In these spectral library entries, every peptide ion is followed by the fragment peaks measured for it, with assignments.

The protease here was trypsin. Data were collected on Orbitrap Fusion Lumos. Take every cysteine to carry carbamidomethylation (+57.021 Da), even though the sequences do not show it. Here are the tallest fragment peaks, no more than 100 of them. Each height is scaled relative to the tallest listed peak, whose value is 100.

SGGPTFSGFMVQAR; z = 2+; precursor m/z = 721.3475
127.086 3 int. GP-CO
129.102 6
130.086 2
136.076 4
145.061 2 b2
147.113 5
155.081 4 int. GP
169.134 3
171.113 9 int. PT-CO
175.119 13 y1
181.097 8 int. PT-H2O
185.092 3
197.129 3
199.108 6 int. PT
202.083 2 b3
204.134 5
213.087 3
221.128 2
227.049 3
228.135 4 int. VQ
234.091 3
235.109 2 int. FS
238.119 8 int. GPT-H2O
242.150 3
246.156 4 y2
249.096 2
256.130 4 int. GPT
262.086 18
267.115 3
288.204 2
292.130 4 int. FSG
294.182 2
295.110 2
295.141 2
302.118 3
304.130 2
305.183 7
312.156 3
315.177 3
337.151 3
339.205 2
340.163 2
347.137 4
355.163 3
357.189 6 y3-NH3
364.162 3
371.239 3
374.216 8 y3
382.173 6 b5-H2O
393.127 5
400.184 2 b5
418.266 2
423.171 4 int. SGFM
427.303 4
431.260 3
433.210 2 int. PTFS
468.249 2
473.284 7 y4
484.219 6
501.244 2
509.284 3
511.233 3
518.776 2
519.310 3
522.237 3
529.242 6 b6-H2O
563.274 2 y10-H2O++
582.217 2
604.324 13 y5
609.372 3
619.287 3
626.399 25
695.302 2
737.434 4
751.391 10 y6
754.455 10
766.359 2
789.336 2
808.414 48 y7
824.350 3
877.432 5 y8-H2O
885.498 26
893.416 3
895.445 100 y8
1006.508 3
1017.487 2
1024.503 4 y9-H2O
1036.541 5
1042.515 62 y9
1048.558 23
1115.564 2
1125.551 3 y10-H2O
1143.564 28 y10
1153.551 6
1179.604 19
1181.592 2
1214.608 3
1240.609 2 y11
1312.634 4
1423.743 6
Confidence: very strong, 99%

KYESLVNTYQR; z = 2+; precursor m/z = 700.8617
129.102 40
136.076 11 imm Y
147.113 2
158.092 2 y1-NH3
171.113 1
173.128 1 int. SL-CO
175.119 17 y1
195.113 2
198.088 1 int. NT-H2O
199.071 1 int. ES-H2O
201.123 3 int. SL
214.118 2 int. VN
216.097 2 int. NT
217.081 1 int. ES
239.114 1
240.098 2
247.144 11
251.104 2
257.125 2
260.197 3
264.171 3 a2
265.118 3 int. TY
268.140 2
269.123 1
274.155 6 b2-H2O
274.187 2
275.139 5 b2-NH3
279.098 3
286.151 5 y2-NH3
288.204 2
292.130 2 int. YQ
292.166 6 b2
293.113 4 int. YE
297.156 2 int. VNT-H2O
299.173 2
303.178 3 y2
312.156 3
315.166 2 int. VNT
330.169 2
353.182 4
362.135 3 int. YES-H2O
370.208 2
375.203 2
380.145 4 int. YES
386.170 2
403.197 6 b3-H2O
404.188 2
421.208 5 b3
425.240 3
429.235 3 int. ESLV
432.189 2
442.161 3
449.213 3 y3-NH3
466.242 5 y3
475.220 2
490.231 2 b4-H2O
508.240 2 b4
549.276 1 y4-H2O
550.260 2 y4-NH3
567.289 8 y4
586.275 1
593.329 4 a5
603.308 1 b5-H2O
621.322 3 b5
637.285 1
646.292 1
647.280 1
657.405 1
663.323 1 y5-H2O
664.305 6 y5-NH3
681.331 31 y5
683.414 1
692.848 1
720.388 2 b6
736.367 1
746.343 1
763.375 3 y6-NH3
780.400 39 y6
789.371 1
791.371 1
835.385 2
893.482 22 y7
936.478 1
962.501 3 y8-H2O
975.387 1
980.512 72 y8
1065.533 2
1091.547 12 y9-H2O
1093.559 1
1109.557 100 y9
1207.555 1
1224.577 1
1228.595 2
1236.608 1
1237.591 2
1254.612 4 y10-H2O
1255.594 5 y10-NH3
1272.628 100 y10
1282.608 6
1382.703 3
Confidence: very strong, 99%

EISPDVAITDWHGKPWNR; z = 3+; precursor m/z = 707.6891
157.133 3 int. AI-CO
159.092 3 imm W
171.113 8
175.119 11 y1
185.092 9 int. SP
185.128 3 int. AI
187.071 4
187.108 4 int. DV-CO
197.128 14
201.087 3
201.123 3 int. IS
213.087 34 int. PD
215.102 3 int. DV
215.139 52 a2
225.123 7 b2-H2O
242.114 3
243.134 10 b2
258.109 15
258.144 3
266.150 4
282.108 3 int. SPD-H2O
284.160 6
286.139 7 int. DVA
300.119 24 int. SPD
300.155 6
312.156 32 b3-H2O
314.118 3
323.183 6 int. HGK
324.146 6 int. WH
330.166 3 b3
341.181 3
355.198 3
357.177 4
371.193 14
383.193 19 int. PDVA
399.190 5 int. SPDV
401.202 3 int. AITD
427.204 3
470.225 8
472.287 9
509.260 3 int. WHGK
510.244 3
524.238 4 b5-H2O
528.246 5
531.325 5
555.270 6 y4-NH3
572.295 68 y4
598.298 3 y9++
600.385 4
625.307 4
668.383 9
700.391 13 y5
724.352 3
725.343 5
738.366 3
740.381 5 y6-NH3
757.410 78 y6
781.459 8
800.497 6
838.421 5
845.472 4
874.458 7
877.443 5 y7-NH3
887.525 17
894.469 64 y7
909.454 5
910.486 6
958.557 5
988.574 23
1020.496 3
1045.512 4
1057.597 9
1058.571 4
1063.527 7 y8-NH3
1074.568 4
1077.638 4
1080.550 70 y8
1101.657 9
1123.542 5
1171.619 10
1178.547 4 y9-NH3
1195.578 25 y9
1252.635 3
1268.672 53
1278.608 4 y10-H2O
1296.619 100 y10
1307.641 3
1348.709 6
1365.723 90
1391.687 9 y11-H2O
1409.716 58 y11
1462.771 52
1480.737 79 y12
1579.812 35 y13
1677.826 4 y14-NH3
1694.843 36 y14
1791.876 6
1791.900 32 y15
1860.888 5
1878.933 17 y16
Confidence: very strong, 99%

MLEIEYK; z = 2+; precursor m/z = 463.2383
102.055 6 imm E
104.053 45 imm M
110.071 9
120.081 23
129.102 29 y1-H2O
130.086 10 y1-NH3
136.076 27 imm Y
141.102 3
143.118 3
147.113 25 y1
169.134 5
171.113 5
172.116 36
175.119 20
178.065 4
181.097 6
183.113 3
183.150 4
197.128 8
199.107 8
199.180 10
200.140 9
201.123 4
215.139 15 int. LE-CO
217.137 100 a2
221.129 4
225.123 7 int. LE-H2O
227.176 3
233.166 4
237.090 4
237.124 3
243.134 33 int. LE
245.132 13 b2
247.108 3
251.150 2
265.119 8 int. EY-CO
272.172 3
286.150 2
289.097 4
292.166 5 y2-H2O
293.115 2 int. EY
296.160 2
308.166 2
310.176 64 y2
315.177 4
320.134 2
326.171 3
333.103 5
337.159 2
342.019 3
344.160 3
351.204 2
354.165 8 int. EIE-H2O
356.219 5 int. LEI
359.029 17
366.169 3
371.240 7
372.177 19 int. EIE
374.175 5 b3
406.197 4 int. IEY
419.191 2
421.208 29 y3-H2O
428.172 3
429.155 3
430.089 12
433.239 2
439.220 16 y3
446.184 8
455.194 2
457.270 2
468.257 2
485.265 8
495.249 2
497.311 3
499.297 3
535.238 3 int. EIEY
546.330 2
551.266 2
552.302 27 y4
555.840 2
584.306 2
598.365 3
612.379 5
614.357 5
643.316 2
648.327 3
663.333 22 y5-H2O
665.352 2
681.342 55 y5
691.328 2
696.363 2
697.388 8
711.442 5
712.457 2
719.050 55
758.403 2
794.429 40 y6
804.412 3
853.354 4
889.400 7
Confidence: very strong, 99%